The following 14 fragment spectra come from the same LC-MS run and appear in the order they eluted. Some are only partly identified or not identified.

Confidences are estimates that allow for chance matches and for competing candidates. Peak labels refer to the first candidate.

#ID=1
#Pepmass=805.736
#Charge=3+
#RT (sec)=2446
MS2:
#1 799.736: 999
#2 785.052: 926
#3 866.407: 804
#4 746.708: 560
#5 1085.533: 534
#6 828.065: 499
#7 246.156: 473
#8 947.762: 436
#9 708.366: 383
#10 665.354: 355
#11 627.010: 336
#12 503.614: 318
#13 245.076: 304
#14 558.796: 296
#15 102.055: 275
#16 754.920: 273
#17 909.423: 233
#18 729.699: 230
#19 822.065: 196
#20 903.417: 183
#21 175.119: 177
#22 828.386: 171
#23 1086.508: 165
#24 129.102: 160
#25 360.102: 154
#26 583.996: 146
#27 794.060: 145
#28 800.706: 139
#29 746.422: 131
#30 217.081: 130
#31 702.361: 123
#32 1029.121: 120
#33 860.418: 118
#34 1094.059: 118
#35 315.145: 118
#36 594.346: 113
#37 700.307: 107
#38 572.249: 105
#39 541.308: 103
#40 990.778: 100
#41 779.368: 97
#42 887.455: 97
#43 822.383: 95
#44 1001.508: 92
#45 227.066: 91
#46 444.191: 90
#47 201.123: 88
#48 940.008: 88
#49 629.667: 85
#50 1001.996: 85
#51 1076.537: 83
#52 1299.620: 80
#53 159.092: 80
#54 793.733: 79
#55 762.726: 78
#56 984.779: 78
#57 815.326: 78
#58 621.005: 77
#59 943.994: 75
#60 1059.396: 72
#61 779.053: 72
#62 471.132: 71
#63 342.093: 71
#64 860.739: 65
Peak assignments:
175.119 y1 +R
246.156 y2 +A
558.796 y10^2+
887.455 y16^2+
943.994 y17^2+ +I
1001.508 y18^2+ +D
1094.059 y20^2+ +GQ
729.699 y20^3+
762.726 y21^3+ +V
1299.620 b12
1085.533 b20^2+
1076.537 b20-H2O^2+
102.055 a1
201.123 a2
799.736 precursor-H2O^3+
Hits: {"EVGQDIQSKAQDTREAAARDAR": 0.90}
Apparently also in the isolation window: WQEQQDEDEDEDEDDEDEQIPSHPPRRPSHGKR (5+), giving b2 315.145, b3 444.191, b4 572.249, b5 700.307, b8 1059.396

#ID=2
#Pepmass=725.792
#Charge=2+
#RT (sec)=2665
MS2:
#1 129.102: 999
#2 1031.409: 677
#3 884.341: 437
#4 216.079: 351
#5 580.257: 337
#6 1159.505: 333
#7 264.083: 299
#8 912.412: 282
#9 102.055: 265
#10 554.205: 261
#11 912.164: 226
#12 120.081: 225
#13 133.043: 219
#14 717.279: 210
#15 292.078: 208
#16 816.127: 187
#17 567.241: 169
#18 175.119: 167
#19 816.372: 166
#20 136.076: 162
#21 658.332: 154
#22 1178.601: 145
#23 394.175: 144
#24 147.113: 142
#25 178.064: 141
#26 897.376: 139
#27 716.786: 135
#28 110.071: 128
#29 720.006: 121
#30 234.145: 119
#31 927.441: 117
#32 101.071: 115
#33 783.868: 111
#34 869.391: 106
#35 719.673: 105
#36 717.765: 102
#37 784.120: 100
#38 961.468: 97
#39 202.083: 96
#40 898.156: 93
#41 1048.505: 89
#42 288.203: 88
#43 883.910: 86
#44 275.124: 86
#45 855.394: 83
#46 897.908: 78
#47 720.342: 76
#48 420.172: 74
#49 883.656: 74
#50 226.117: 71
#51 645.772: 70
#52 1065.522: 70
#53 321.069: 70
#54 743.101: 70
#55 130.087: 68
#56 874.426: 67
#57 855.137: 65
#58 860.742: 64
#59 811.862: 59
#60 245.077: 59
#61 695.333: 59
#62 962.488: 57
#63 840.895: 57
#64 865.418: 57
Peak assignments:
147.113 y1 +K
234.145 y2 +S
394.175 y3 +C(cam)
554.205 y4 +C(cam)
884.341 y7 +C(cam)GI
1031.409 y8 +F
1159.505 y9 +K
580.257 y9^2+
645.772 y10^2+ +M
292.078 b2 +C(cam)M
420.172 b3 +K
567.241 b4 +F
897.376 b7 +C(cam)GI
129.102 y1-H2O
130.087 y1-NH3
133.043 a1
264.083 a2
716.786 precursor-H2O^2+
717.279 precursor-NH3^2+
321.069 int(C(cam)C(cam))
120.081 imm(F)
Hits: {"C(cam)MKFC(cam)GIC(cam)C(cam)SK": 0.99}

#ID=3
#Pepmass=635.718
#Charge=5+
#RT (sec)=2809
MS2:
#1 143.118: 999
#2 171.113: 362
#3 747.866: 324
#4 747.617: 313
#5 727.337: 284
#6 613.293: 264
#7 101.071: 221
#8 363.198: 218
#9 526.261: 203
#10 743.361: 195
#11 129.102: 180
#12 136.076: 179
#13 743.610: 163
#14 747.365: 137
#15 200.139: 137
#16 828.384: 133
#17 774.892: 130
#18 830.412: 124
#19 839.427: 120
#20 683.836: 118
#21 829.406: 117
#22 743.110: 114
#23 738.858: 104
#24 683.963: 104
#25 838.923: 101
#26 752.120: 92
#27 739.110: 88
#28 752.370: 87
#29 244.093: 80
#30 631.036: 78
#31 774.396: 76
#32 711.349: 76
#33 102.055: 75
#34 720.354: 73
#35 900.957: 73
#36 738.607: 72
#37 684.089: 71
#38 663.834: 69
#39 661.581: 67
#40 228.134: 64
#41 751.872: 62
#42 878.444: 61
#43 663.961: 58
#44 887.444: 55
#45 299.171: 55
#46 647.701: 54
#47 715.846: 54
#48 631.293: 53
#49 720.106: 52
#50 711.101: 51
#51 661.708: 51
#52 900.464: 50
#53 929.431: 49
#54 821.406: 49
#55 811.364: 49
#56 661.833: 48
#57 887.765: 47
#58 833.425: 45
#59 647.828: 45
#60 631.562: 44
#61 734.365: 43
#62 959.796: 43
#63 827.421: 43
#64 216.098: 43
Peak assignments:
363.198 y3 +STR
526.261 y4 +Y
613.293 y5 +S
727.337 y6 +N
828.384 y7 +T
929.431 y8 +T
878.444 y16^2+
887.444 y24^3+
171.113 b2 +AV
299.171 b3 +Q
811.364 y7-NH3
143.118 a2
101.071 imm(Q)
102.055 imm(E)
136.076 imm(Y)
Hits: {"AVQDTYENAKEAVVGKKEPSTTTNSYSTR": 0.90}

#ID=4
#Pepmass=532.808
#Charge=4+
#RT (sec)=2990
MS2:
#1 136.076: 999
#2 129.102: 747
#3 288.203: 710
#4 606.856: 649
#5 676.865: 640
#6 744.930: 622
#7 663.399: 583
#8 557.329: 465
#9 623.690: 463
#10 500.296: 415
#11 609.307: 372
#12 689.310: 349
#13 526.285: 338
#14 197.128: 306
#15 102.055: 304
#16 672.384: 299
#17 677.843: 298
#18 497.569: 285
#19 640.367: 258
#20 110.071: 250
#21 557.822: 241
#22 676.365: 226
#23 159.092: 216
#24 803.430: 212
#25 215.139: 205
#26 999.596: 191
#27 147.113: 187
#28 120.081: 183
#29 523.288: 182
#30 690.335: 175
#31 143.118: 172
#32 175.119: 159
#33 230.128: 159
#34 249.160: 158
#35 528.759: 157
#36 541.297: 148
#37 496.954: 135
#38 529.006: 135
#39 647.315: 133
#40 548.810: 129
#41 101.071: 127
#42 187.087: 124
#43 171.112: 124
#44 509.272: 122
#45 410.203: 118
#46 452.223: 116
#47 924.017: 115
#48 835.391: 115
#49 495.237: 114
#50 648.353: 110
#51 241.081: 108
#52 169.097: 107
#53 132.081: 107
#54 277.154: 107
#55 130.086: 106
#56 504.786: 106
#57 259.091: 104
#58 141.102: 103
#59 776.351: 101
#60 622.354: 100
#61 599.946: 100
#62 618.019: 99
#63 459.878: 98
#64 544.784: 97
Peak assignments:
175.119 y1 +R
288.203 y2 +L
999.596 y8
500.296 y8^2+
557.329 y9^2+ +N
606.856 y10^2+ +V
663.399 y11^2+ +L
744.930 y12^2+ +Y
496.954 y12^3+
924.017 y16^2+
672.384 y18^3+ +PA
541.297 b6
640.367 b7 +V
803.430 b8 +Y
548.810 y9-NH3^2+
523.288 b6-H2O
622.354 b7-H2O
141.102 int(PA-CO)
169.097 int(PA)
249.160 int(YL-CO)
277.154 int(YL)
136.076 imm(Y)
Hits: {"IPAGTTVYLVNPDKKKDLR": 0.99}

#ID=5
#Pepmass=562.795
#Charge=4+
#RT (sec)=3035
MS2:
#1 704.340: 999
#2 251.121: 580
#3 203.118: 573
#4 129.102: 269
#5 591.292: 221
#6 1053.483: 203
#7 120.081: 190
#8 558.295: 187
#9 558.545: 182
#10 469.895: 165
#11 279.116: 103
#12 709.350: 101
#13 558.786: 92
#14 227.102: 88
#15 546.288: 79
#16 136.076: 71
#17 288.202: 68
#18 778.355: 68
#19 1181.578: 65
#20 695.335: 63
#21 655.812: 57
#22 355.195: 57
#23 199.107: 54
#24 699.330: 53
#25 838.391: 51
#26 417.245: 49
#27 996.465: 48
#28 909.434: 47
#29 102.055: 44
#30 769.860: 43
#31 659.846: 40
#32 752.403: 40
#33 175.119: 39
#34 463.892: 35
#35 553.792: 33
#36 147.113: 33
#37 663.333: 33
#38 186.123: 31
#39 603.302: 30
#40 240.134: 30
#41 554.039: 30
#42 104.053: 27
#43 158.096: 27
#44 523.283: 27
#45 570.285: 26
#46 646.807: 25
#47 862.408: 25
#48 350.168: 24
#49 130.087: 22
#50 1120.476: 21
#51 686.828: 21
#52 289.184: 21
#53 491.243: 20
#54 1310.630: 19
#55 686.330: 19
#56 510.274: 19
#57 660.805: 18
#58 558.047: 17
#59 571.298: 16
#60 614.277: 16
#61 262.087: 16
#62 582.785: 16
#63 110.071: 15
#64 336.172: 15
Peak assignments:
147.113 y1 +K
289.184 y3 +AA
491.243 y5 +SD
663.333 y7 +TA
778.355 y8 +D
510.274 y10^2+ +LK
603.302 y12^2+ +GE
659.846 y13^2+ +L
752.403 y15^2+ +GK
129.102 y1-H2O
130.087 y1-NH3
614.277 b6-H2O
102.055 a1
558.295 precursor-H2O^4+
558.545 precursor-NH3^4+
Hits: {"EGKDTTLGKLGELKDTASDAAK": 0.90}
Apparently also in the isolation window: FMPEKGSAEYEELR (3+), giving y1 175.119, b2 279.116, y2 288.202, y3 417.245, y4 546.288, y5 709.350, y6 838.391, y7 909.434, y8 996.465, y9 1053.483, y10 1181.578

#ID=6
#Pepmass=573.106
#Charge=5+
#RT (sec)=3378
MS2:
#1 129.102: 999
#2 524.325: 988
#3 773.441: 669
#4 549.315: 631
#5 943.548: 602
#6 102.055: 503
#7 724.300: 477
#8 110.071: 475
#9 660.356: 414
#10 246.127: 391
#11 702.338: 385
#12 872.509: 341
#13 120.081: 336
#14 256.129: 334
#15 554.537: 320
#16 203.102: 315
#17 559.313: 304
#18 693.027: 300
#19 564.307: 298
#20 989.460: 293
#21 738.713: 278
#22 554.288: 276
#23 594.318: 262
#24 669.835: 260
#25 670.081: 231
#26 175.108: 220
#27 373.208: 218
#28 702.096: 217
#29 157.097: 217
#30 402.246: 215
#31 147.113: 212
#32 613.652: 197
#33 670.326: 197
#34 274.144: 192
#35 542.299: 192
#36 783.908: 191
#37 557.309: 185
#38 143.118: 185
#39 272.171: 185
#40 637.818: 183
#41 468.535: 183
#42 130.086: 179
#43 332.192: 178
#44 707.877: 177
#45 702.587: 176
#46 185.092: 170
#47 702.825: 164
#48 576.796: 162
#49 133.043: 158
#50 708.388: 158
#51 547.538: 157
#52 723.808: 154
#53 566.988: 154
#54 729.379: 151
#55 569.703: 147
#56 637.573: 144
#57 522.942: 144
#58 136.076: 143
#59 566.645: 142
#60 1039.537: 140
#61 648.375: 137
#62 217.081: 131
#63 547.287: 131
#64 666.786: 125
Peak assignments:
402.246 y4
549.315 y5 +F
648.375 y6 +V
783.908 y15^2+
522.942 y15^3+
594.318 y17^3+ +TL
693.027 b19^3+
738.713 b20^3+ +H
120.081 b2-NH3^2+
569.703 precursor-NH3^5+
102.055 imm(E)
110.071 imm(H)
Hits: {"VREPKEENVTLGPAVRDGEHVFGVAR": 0.60, "other": 0.40}

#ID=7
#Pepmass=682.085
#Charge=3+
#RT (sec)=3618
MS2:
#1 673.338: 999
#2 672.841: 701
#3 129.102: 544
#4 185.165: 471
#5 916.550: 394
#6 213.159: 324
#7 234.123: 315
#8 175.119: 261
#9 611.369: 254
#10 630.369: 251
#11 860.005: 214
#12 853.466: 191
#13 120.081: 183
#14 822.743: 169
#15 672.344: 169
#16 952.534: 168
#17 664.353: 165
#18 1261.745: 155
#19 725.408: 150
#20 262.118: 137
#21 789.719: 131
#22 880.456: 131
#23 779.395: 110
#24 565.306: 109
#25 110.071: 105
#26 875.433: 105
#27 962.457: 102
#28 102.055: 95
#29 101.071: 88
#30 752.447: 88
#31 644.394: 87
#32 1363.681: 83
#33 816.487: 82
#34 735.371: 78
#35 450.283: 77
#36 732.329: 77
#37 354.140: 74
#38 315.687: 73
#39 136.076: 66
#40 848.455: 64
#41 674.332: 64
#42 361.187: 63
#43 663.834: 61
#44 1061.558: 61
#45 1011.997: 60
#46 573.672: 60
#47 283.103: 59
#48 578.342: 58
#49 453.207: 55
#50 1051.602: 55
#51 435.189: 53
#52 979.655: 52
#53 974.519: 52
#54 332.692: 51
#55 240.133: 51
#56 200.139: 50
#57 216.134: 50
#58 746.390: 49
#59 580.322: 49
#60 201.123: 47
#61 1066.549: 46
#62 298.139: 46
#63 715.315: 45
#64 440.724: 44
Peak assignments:
175.119 y1 +R
450.283 y3 +KF
578.342 y4 +Q
725.408 y5 +F
853.466 y6 +Q
952.534 y7 +V
1051.602 y8 +V
1261.745 y10 +PL
752.447 y12^2+ +NK
816.487 y13^2+ +K
860.005 y14^2+ +S
573.672 y14^3+
916.550 y15^2+ +L
611.369 y15^3+
644.394 y16^3+ +V
213.159 b2 +LV
185.165 a2
101.071 imm(Q)
120.081 imm(F)
Hits: {"LVLSKNKPLVVQFQKFR": 0.99}

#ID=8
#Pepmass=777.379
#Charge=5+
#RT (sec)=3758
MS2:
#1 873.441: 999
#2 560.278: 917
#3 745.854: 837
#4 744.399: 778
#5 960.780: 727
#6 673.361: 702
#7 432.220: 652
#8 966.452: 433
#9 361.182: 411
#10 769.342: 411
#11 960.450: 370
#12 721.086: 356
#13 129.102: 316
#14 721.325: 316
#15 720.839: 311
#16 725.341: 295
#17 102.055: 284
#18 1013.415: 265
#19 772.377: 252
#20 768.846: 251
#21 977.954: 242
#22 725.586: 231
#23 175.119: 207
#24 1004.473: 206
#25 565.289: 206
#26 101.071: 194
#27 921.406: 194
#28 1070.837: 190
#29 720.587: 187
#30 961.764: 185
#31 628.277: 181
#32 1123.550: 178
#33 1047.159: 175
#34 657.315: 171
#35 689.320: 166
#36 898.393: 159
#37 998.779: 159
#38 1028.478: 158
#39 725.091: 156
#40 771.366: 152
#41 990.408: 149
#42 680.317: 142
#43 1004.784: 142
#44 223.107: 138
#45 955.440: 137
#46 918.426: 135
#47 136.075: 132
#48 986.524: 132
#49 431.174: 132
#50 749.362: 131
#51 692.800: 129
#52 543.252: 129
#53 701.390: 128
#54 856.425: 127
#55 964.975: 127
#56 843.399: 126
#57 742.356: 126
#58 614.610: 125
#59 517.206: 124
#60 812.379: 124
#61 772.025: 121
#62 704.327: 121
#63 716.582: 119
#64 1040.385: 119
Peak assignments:
175.119 y1 +R
361.182 y3 +GE
432.220 y4 +A
560.278 y5 +Q
673.361 y6 +L
744.399 y7 +A
873.441 y8 +E
986.524 y9 +I
964.975 y19^2+
921.406 b16^2+
614.610 b16^3+
977.954 b17^2+ +I
1028.478 b18^2+ +T
771.366 b21^3+ +AGK
843.399 b23^3+ +DT
918.426 b25^3+ +PQ
966.452 b27^3+ +GS
1047.159 b29^3+ +IE
1070.837 b30^3+ +A
543.252 y5-NH3
856.425 y8-NH3
101.071 imm(Q)
102.055 imm(E)
Hits: {"M(ox)ATHFEHLAEQAKESDITAGKDTPQGSIEALQAGER": 0.90}
Apparently also in the isolation window: IGENKDAM(ox)DGWFR (2+), giving y4 565.289, b6 657.315, y5 680.317, y8 1013.415

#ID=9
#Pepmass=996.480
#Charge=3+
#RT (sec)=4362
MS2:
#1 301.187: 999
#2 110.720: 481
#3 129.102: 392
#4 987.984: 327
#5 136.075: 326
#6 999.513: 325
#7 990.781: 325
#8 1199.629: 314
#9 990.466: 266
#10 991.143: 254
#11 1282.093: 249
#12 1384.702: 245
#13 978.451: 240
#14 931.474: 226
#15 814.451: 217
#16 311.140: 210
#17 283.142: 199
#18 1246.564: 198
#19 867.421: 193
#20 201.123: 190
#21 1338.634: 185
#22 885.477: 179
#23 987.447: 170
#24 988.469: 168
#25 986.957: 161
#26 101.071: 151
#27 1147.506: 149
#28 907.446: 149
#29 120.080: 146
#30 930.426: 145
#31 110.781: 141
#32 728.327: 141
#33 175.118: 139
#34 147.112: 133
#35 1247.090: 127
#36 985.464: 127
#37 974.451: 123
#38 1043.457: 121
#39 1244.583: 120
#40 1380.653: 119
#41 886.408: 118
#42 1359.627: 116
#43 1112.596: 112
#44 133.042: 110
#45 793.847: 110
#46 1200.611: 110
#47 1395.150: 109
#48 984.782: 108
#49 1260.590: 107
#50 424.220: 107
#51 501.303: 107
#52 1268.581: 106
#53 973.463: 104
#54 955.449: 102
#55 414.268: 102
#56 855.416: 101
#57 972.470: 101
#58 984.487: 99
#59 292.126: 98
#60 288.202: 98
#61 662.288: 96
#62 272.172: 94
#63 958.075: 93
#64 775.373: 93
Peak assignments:
147.112 y1 +K
301.187 y3 +PG
414.268 y4 +L
501.303 y5 +S
814.451 y9
885.477 y10 +A
999.513 y11 +N
1112.596 y12 +L
1199.629 y13 +S
1384.702 y15 +GQ
1244.583 b11
129.102 y1-H2O
1043.457 b9-NH3
728.327 b13-NH3^2+
793.847 b14-NH3^2+
101.071 a1
990.466 precursor-H2O^3+
133.042 imm(C(cam))
Hits: {"QAAC(cam)NC(cam)LKNLANNMGQSLNAGNAASLPGK": 0.90}

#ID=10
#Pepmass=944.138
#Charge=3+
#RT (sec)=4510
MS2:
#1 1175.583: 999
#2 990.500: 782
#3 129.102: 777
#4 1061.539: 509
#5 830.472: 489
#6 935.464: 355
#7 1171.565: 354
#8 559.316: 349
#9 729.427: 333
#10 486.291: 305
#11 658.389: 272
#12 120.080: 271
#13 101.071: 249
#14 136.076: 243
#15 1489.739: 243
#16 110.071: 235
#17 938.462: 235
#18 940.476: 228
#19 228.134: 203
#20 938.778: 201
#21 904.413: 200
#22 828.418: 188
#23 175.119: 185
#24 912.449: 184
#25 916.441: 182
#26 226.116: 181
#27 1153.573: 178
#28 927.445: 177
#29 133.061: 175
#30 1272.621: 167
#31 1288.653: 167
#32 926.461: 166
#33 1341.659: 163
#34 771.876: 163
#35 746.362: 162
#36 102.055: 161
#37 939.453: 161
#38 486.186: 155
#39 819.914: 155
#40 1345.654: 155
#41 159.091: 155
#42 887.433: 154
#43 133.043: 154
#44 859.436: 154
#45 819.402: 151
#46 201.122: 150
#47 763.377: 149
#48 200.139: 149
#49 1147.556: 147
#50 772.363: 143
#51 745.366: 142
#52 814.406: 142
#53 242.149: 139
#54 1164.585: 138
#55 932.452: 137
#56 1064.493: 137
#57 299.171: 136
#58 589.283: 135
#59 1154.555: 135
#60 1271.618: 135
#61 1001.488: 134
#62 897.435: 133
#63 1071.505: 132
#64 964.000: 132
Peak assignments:
175.119 y1 +R
559.316 y5
658.389 y6 +V
729.427 y7 +A
830.472 y8 +T
990.500 y9 +C(cam)
1061.539 y10 +A
1175.583 y11 +N
1288.653 y12 +I
1489.739 y14 +SN
745.366 y14^2+
964.000 y18^2+
904.413 b9
1341.659 b13
771.876 b15^2+ +SN
828.418 b16^2+ +I
1271.618 y12-NH3
486.186 b5-H2O
819.402 b16-H2O^2+
819.914 b16-NH3^2+
912.449 b18-NH3^2+
102.055 a1
938.462 precursor-NH3^3+
200.139 int(NI-CO)
226.116 int(PQ)
228.134 int(NI)
242.149 int(QL)
299.171 int(INA)
101.071 imm(Q)
133.043 imm(C(cam))
1272.621 y12-NH3 isotope
Hits: {"EGTDTSQGKPQLVSNINAC(cam)TAVADVVR": 0.90}

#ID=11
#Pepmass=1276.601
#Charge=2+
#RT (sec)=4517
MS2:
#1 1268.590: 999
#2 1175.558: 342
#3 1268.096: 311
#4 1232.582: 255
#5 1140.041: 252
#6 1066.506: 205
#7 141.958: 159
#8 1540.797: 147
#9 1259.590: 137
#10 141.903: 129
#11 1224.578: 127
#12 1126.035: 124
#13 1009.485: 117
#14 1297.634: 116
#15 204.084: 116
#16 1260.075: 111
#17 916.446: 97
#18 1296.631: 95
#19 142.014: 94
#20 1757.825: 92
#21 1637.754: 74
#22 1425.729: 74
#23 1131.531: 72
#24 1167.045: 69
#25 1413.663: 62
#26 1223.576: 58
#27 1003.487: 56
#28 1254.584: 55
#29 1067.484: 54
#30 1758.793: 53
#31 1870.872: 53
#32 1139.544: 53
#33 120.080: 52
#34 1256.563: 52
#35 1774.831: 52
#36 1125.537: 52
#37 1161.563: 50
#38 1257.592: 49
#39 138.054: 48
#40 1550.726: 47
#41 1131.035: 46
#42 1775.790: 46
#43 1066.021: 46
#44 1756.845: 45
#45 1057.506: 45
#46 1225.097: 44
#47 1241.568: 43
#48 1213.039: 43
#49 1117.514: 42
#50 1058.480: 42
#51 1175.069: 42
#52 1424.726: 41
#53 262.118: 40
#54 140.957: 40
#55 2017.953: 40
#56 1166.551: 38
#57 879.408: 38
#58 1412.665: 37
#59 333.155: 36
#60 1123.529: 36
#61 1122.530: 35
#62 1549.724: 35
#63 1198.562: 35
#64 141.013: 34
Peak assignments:
1256.563 y11
1412.665 y13 +GV
1549.724 y14 +H
1198.562 y22^2+
916.446 b9
1003.487 b10 +S
1296.631 b13 +HGV
1424.726 b14 +K
1066.021 b20^2+
1139.544 b21^2+ +F
1175.069 b22^2+ +A
1122.530 b11-H2O
1057.506 b20-NH3^2+
1131.035 b21-NH3^2+
1166.551 b22-NH3^2+
1223.576 b23-NH3^2+
1268.096 precursor-NH3^2+
120.080 imm(F)
1123.529 b11-H2O isotope
1131.531 b21-NH3^2+ isotope
1167.045 b22-NH3^2+ isotope
1297.634 b13 isotope
1413.663 y13 isotope
1550.726 y14 isotope
Hits: {"VGFSTSSLHSHGVKC(cam)GDLFNFANA": 0.90}

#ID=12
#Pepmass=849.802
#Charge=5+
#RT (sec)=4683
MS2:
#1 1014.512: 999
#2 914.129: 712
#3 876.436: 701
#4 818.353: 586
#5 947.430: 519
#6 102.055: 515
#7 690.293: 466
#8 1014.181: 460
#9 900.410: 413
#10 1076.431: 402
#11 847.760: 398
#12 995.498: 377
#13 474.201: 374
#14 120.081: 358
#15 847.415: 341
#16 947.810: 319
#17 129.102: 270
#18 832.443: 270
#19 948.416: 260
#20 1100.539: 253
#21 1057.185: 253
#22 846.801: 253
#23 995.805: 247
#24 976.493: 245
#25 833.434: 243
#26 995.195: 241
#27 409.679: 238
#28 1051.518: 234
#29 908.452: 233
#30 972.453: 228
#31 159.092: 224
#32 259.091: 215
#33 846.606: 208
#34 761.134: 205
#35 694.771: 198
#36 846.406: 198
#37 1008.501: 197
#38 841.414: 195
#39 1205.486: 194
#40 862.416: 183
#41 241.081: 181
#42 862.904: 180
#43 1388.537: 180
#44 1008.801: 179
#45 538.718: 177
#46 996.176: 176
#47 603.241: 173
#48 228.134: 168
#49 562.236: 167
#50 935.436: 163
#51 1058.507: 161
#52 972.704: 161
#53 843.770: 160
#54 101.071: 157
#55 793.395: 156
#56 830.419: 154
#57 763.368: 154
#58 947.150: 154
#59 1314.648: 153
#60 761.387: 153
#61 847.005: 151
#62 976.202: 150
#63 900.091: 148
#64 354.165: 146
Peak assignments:
832.443 y7
862.416 y15^2+
847.415 y22^3+
876.436 y23^3+ +S
914.129 y24^3+ +L
947.150 y25^3+ +V
1014.181 y28^3+ +GGS
1057.185 y29^3+ +E
562.236 b5
690.293 b6 +Q
818.353 b7 +Q
409.679 b7^2+
474.201 b8^2+ +E
1076.431 b9 +E
538.718 b9^2+
1205.486 b10 +E
603.241 b10^2+
1058.507 y9-NH3
1388.537 b13-H2O
694.771 b13-H2O^2+
846.406 precursor-NH3^5+
241.081 int(EE-H2O)
259.091 int(EE)
101.071 imm(Q)
102.055 imm(E)
120.081 imm(F)
846.606 precursor-NH3^5+ isotope
846.801 precursor-NH3^5+ 2nd isotope
847.005 precursor-NH3^5+ 3rd isotope
1014.512 y28^3+ isotope
Hits: {"(pyro)-QGQHQQQEEEGGSVLSGFSKHFLAQSFNTNEDTAEKLR": 0.90}

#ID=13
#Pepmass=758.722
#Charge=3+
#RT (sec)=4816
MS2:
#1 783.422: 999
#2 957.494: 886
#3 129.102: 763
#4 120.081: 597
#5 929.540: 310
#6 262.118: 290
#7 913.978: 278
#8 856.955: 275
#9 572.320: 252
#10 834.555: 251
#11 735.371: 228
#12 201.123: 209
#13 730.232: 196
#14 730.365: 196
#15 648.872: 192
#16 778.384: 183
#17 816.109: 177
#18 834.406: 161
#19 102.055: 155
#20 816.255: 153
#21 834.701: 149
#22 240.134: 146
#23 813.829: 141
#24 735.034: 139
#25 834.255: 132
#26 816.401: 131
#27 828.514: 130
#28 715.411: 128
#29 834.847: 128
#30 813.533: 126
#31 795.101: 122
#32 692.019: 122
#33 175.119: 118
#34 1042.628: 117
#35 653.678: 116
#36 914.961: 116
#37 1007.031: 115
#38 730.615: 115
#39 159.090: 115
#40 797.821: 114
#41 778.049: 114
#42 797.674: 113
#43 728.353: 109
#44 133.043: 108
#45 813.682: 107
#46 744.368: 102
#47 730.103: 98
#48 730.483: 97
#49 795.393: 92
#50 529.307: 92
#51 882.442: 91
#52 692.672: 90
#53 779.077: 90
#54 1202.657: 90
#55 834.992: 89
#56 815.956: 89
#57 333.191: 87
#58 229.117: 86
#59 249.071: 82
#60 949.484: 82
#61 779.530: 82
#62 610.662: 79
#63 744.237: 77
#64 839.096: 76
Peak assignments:
175.119 y1 +R
648.872 y12^2+
783.422 y15^2+ +PGD
856.955 y16^2+ +F
913.978 y17^2+ +N
262.118 b3 +GGF
120.081 imm(F)
Hits: {"GGFVSNFPGDVPRVDGQLAVSR": 0.90}

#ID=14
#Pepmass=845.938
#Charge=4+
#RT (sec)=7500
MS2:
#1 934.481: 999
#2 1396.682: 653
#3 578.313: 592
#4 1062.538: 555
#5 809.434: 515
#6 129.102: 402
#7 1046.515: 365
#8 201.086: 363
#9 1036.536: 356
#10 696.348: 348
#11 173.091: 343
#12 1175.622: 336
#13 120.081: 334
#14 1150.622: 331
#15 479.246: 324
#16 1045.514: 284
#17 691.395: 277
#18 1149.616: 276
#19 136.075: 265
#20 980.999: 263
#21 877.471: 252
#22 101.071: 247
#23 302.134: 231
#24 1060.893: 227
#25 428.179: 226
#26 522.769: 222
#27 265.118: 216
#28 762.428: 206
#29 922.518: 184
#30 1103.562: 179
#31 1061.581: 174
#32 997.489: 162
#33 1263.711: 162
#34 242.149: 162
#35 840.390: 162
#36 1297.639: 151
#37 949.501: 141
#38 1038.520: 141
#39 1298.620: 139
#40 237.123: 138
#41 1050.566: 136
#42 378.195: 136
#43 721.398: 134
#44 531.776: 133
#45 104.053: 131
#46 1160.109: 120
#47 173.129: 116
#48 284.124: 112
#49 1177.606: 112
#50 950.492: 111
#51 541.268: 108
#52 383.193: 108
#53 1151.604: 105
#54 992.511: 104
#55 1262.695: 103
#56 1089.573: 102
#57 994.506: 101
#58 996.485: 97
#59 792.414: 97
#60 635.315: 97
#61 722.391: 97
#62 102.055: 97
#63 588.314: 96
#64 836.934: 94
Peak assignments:
950.492 y8
1103.562 y19^2+
1160.109 y20^2+ +L
265.118 b2 +TY
1062.538 b10
531.776 b10^2+
1175.622 b11 +L
588.314 b11^2+
1262.695 b12 +S
1297.639 b23^2+
129.102 y1-H2O
1045.514 b10-NH3
522.769 b10-H2O^2+
237.123 a2
101.071 imm(Q)
104.053 imm(M)
136.075 imm(Y)
1046.515 b10-NH3 isotope
Hits: {"TYARLVSSSPLSWLHRSIMGSTYNGMPQLK": 0.60, "other": 0.40}

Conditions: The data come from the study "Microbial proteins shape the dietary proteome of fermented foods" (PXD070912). The sample: material: tempeh; extract: SDS lysate, S-Trap tryptic peptides. Proteins were digested with trypsin. Fragmentation by HCD; spectra measured on Orbitrap Exploris 480.